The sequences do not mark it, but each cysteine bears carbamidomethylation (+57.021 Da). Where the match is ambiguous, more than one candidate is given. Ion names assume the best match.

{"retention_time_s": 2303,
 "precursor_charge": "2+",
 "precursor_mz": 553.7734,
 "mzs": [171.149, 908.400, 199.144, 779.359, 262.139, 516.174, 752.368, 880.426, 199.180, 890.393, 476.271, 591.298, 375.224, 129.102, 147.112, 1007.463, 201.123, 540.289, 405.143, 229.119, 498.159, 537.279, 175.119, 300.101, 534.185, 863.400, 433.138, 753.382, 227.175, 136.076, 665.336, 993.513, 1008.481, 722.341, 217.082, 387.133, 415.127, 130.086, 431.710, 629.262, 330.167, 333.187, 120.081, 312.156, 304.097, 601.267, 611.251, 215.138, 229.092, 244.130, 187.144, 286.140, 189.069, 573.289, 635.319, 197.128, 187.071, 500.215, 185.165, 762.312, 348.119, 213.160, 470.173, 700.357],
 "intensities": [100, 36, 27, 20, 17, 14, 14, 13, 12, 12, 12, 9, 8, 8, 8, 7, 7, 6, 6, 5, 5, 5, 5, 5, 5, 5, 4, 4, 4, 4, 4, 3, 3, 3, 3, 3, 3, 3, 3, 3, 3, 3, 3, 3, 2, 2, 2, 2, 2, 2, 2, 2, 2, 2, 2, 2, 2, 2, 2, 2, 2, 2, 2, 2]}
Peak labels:
171.149 → a2
908.400 → y8
199.144 → b2
779.359 → y7
262.139 → y2
890.393 → y8-H2O
476.271 → y4
591.298 → y5
375.224 → y3
129.102 → y1-H2O
147.112 → y1
1007.463 → y9
201.123 → internal VE-CO
405.143 → internal GMDT
229.119 → internal VE
433.138 → internal EGMD
722.341 → y6
217.082 → internal DT
130.086 → y1-NH3
330.167 → internal DTI
312.156 → internal DTI-H2O
304.097 → internal GMD
215.138 → internal TI
244.130 → y2-H2O
187.144 → internal TI-CO
286.140 → internal VEG
189.069 → internal GM
573.289 → y5-H2O
197.128 → internal TI-H2O
187.071 → internal EG
348.119 → internal MDT
Likeliest peptide: VVEGMDTIDK (confident, 99%)
PTMs: none; Molecular formula: C46H79N11O18S; Monoisotopic mass: 1105.5325 Da; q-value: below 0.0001; Source protein: Peptidyl-prolyl cis-trans isomerase (ppiA, Q1LPF7); Protein positions: 163-172; Observed mass: 1105.532 Da
Likely interfering peptide: ILQSQGFGTR [z=2] - y1 175.119, b2 227.175, y3 333.187, y5 537.279, y6 665.336, y7 752.368, y8 880.426, y9 993.513

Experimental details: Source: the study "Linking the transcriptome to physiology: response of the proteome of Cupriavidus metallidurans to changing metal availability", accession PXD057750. Taxonomy: Cupriavidus metallidurans CH34. Sample details: medium: Tris-buffered mineral salt medium with sodium gluconate. The protease used was trypsin. Instrument: Orbitrap Exploris 480 (fragmentation by HCD).